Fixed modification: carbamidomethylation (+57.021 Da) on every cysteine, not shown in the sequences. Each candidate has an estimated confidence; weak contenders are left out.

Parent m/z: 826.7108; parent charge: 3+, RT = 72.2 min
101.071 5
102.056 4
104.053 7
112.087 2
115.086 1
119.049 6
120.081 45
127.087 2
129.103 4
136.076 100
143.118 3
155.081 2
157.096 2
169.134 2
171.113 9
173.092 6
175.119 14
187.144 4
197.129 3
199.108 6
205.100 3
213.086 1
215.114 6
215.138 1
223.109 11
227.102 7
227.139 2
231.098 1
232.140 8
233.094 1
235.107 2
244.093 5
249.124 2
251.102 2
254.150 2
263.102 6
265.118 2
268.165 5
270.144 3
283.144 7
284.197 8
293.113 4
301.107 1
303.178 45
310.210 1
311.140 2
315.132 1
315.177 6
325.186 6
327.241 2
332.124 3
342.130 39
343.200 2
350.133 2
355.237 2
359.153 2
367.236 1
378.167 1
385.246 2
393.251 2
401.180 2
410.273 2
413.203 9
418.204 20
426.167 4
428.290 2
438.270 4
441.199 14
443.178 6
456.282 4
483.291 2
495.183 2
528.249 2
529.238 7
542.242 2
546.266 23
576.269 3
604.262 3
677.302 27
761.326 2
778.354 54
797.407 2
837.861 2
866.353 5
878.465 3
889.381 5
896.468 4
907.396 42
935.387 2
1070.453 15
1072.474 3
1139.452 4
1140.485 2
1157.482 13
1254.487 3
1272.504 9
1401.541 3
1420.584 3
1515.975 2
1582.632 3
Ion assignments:
* 136.076 = imm Y
* 778.354 = y7+
* 120.081 = imm F
* 303.178 = y3+
* 907.396 = y8+
* 342.130 = int(PED)
* 677.302 = y6+
* 546.266 = y5+
* 418.204 = y4+
* 1070.453 = y9+
* 441.199 = int(PEDV)
* 175.119 = y1+
* 1157.482 = y10+
* 223.109 = int(SY-CO)
* 171.113 = b2+
* 1272.504 = y11+
* 232.140 = y2+
* 284.197 = b3+
* 104.053 = imm M
* 227.102 = int(PE)
* 529.238 = y5-NH3+
* 283.144 = int(YF-CO)
* 443.178 = int(TPED)
* 263.102 = int(FD)
* 173.092 = int(AT)
* 199.108 = int(TP)
* 215.114 = y2-NH3+
* 889.381 = y8-H2O+
* 244.093 = int(QD)
* 101.071 = imm Q
* 896.468 = b9+
* 426.167 = int(YFD)
* 293.113 = int(YE)
* 102.056 = imm E
* 438.270 = b5-H2O+
* 456.282 = b5+
* 1582.632 = y13+
* 878.465 = b9-H2O+
* 604.262 = int(PEDVY)
* 205.100 = int(TM-CO)
* 332.124 = int(FDS-H2O)
* 1254.487 = y11-H2O+
* 143.118 = a2+
* 270.144 = int(ATP)
* 251.102 = int(SY)
* 761.326 = y7-NH3+
* 343.200 = int(GLAT)
* 327.241 = a4+
* 112.087 = imm R-NH3
* 350.133 = int(FDS)
* 401.180 = y4-NH3+
* 265.118 = y5-NH3++
* 797.407 = b8+
* 355.237 = b4+
* 311.140 = int(YF)
* 155.081 = int(AT-H2O)
* 528.249 = y5-H2O+
* 235.107 = int(FD-CO)
* 233.094 = int(TM)
* 213.086 = int(ET-H2O)
* 378.167 = int(DVY)
* 231.098 = int(ET)
* 315.132 = int(QDA)
Peptide: LGLATPEDVYFDSYETMQDAGR
Confidence in the match: secure, 99%
Theoretical neutral mass: 2477.1057 Da; Mass error: +2.0 ppm; Backbone bonds with an ion: 17 of 21; Protein match: 5'-nucleotidase, C-terminal domain protein (Modular protein) (FUT82_02800, A0A0B7GW18); Neutral mass: 2477.111 Da; Order taken from the database: L1-G2, P6-D8, Y10-F11

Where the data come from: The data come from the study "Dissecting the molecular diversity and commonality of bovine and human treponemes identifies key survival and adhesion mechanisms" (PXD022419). The sample: material: cell pellet. Enzyme: trypsin. What were the spectra measured on? Q Exactive.